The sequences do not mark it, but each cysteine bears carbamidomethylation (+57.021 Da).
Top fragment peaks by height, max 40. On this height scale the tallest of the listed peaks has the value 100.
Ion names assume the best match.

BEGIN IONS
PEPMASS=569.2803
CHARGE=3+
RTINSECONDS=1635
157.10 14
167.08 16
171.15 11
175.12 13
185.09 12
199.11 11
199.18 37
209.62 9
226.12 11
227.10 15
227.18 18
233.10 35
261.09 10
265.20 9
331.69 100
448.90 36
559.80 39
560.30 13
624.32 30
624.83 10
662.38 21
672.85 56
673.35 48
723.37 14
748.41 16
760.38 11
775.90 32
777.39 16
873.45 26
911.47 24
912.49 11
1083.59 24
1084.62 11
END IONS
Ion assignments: y1+ at 175.12, TP internal at 199.11, PE internal at 227.10, a2+ at 233.10, b2+ at 261.09, y5++ at 331.69, y11+++ at 448.90, y9++ at 559.80, y10++ at 624.32, y5+ at 662.38, y11++ at 672.85, y12++ at 723.37, y6-NH3+ at 760.38
Peptide call: EMTPEEIVN(deam)SRPFR (prob. 0.99)
PTMs: deamidation on N9
Formula: C73H116N20O25S
Intensity explained: 51%
Bond coverage: 6 of 13
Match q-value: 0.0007
Neutral mass: 1704.819 Da
Stretches of unproven order: E1-M2, E6-N9, S10-F13

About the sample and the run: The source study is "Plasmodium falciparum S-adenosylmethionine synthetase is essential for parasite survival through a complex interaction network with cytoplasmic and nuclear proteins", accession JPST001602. The sample: organism: Plasmodium falciparum; strain: NF54; extract: streptavidin pull-down of biotinylated proteins; method: nanoLC-MS/MS Orbitrap Exploris 480 DDA positive mode. For digestion, trypsin was used. Fragmentation: HCD.